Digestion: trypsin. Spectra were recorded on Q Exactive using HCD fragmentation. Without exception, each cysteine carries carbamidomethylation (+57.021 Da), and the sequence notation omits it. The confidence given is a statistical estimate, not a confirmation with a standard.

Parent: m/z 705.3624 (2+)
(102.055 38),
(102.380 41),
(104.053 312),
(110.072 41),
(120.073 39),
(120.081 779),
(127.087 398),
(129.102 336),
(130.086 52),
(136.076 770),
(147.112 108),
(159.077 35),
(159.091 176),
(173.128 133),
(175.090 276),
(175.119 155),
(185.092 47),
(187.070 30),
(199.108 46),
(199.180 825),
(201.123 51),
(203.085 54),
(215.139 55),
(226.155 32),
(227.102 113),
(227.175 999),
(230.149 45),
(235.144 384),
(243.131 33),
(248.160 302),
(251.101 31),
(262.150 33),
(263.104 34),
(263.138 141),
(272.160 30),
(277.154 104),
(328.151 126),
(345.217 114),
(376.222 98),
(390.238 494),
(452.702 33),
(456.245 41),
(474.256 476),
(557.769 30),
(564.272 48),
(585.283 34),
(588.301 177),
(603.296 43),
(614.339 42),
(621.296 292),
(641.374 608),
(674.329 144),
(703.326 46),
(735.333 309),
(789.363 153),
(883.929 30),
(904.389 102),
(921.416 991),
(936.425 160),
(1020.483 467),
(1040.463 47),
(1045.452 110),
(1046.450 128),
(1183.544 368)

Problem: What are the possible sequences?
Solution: ILYVWNGSQSSR, 0.99

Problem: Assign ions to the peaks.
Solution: Y immonium at 136.076 | W immonium at 159.091 | y1+ at 175.119 | a2+ at 199.180 | b2+ at 227.175 | internal YV-CO at 235.144 | y2+ at 262.150 | internal YV at 263.138 | internal LY at 277.154 | internal LYV at 376.222 | b3+ at 390.238 | y8-NH3++ at 452.702 | y5+ at 564.272 | y6+ at 621.296 | y7+ at 735.333 | y8-NH3+ at 904.389 | y8+ at 921.416 | y9+ at 1020.483 | y10+ at 1183.544